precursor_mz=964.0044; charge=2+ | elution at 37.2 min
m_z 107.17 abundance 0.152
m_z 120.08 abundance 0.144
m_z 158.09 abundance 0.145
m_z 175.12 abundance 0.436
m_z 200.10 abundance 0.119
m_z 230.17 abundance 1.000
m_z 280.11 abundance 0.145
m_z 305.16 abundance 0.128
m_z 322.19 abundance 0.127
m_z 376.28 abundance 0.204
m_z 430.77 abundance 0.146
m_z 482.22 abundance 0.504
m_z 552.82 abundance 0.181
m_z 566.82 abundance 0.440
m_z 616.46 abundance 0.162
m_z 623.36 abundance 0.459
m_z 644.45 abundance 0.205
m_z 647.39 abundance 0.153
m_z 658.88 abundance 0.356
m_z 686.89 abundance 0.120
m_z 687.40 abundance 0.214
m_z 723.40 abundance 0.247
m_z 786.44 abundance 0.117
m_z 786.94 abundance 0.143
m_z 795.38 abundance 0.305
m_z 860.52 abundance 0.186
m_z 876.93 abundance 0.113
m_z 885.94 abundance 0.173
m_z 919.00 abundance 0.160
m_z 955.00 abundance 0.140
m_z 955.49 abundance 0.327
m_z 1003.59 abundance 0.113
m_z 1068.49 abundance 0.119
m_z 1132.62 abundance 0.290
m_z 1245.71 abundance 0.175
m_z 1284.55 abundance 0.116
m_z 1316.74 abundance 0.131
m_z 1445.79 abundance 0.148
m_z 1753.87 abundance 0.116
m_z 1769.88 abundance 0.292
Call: (tmt)-GK(tmt)SEE(me)ELAEC(cam)FR - moderate, 80% or another sequence or form - very weak, 20%
Identified fragments: 230.17 is tag ion; 482.22 is y3; 623.36 is b7(2+); 566.82 is b6(2+); 175.12 is y1; 658.88 is b8(2+); 955.49 is precursor-17(2+); 795.38 is y6; 1132.62 is b6; 723.40 is b9(2+); 644.45 is b2; 860.52 is b4; 1245.71 is b7; 616.46 is a2; 1445.79 is b9; 158.09 is y1-17; 120.08 is Imm-F; 955.00 is precursor-18(2+); 1316.74 is b8; 305.16 is y2-17; 322.19 is y2; 1003.59 is b5

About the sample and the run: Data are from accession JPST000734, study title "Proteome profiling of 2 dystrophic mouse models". The origin of the sample is Mus musculus. Proteome profiling of tibialis anterior muscle from wild-type C57BL/6 mice and two dystrophin-deficient Duchenne muscular dystrophy models (mdx and mdx52) at three ages, with three mice per group. Each age was analysed as one TMT10 set containing all three genotypes, then fractionated by peptide isoelectric focusing. Recorded for this sample: strain: C57BL/6 background; material: tibialis anterior muscle; health: mixed: healthy and Duchenne muscular dystrophy models; multiplexed genotypes: wild type, mdx, mdx52 (3 mice each); fraction: IEF fraction 71. The peptides result from digestion with trypsin. Fragmentation: HCD; instrument: Q Exactive.